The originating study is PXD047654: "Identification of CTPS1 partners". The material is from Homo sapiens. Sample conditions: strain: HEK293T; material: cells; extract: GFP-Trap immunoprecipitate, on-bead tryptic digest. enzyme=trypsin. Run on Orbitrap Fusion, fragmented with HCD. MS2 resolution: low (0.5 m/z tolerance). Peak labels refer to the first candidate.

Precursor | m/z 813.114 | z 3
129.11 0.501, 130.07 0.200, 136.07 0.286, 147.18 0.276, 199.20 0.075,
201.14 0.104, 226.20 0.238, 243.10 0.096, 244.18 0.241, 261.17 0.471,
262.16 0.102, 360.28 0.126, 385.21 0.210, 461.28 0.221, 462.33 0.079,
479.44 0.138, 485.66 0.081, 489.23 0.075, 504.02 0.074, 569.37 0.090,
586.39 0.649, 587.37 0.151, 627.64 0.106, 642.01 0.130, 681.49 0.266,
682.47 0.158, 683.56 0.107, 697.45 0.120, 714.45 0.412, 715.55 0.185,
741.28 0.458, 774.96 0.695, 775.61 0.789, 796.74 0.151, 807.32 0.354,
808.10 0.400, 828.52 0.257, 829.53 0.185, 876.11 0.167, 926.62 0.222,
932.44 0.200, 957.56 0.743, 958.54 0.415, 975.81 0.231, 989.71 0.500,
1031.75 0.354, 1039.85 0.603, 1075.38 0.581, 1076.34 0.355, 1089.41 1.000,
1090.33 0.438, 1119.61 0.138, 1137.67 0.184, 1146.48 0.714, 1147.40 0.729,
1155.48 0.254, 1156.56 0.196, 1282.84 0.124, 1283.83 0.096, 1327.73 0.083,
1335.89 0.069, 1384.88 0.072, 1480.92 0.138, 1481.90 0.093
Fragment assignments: y1 +K (147.18), y2 +N (261.17), y3 +V (360.28), y4 +T (461.28), y8++ (504.02), y9 +I (1119.61), y10 +Y (1282.84), y10++ (642.01), y12 +PT (1480.92), y12++ (741.28), y14+++ +FE (586.39), y20+++ (774.96), b3 +DIR (385.21), b7 (681.49), b8 +F (828.52), b9 +E (957.56), b9++ (479.44), b15++ (876.11), b16++ +L (932.44), b18++ +LT (1039.85), b19++ +V (1089.41), b20++ +N (1146.48), y1-H2O (129.11), y2-NH3 (244.18), y13-H2O++ (796.74), b11-H2O++ (569.37), a2 (201.14), parent-H2O+++ (807.32), Y immonium (136.07), y4 isotope (462.33), b9 isotope (958.54), y10 isotope (1283.83), y12 isotope (1481.90)
Possible peptides:
- DIRPGAAFEPTYIYRLLTVNK | near certain, 99%
Elemental formula: C113H177N29O31
Bonds covered: 14 of 20
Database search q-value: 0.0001
Source protein: Ubiquitin carboxyl-terminal hydrolase 10 (USP10, Q14694)
Species: Homo sapiens
Stretches of unproven order: I2-R3, P4-A7, P10-T11, Y14-R15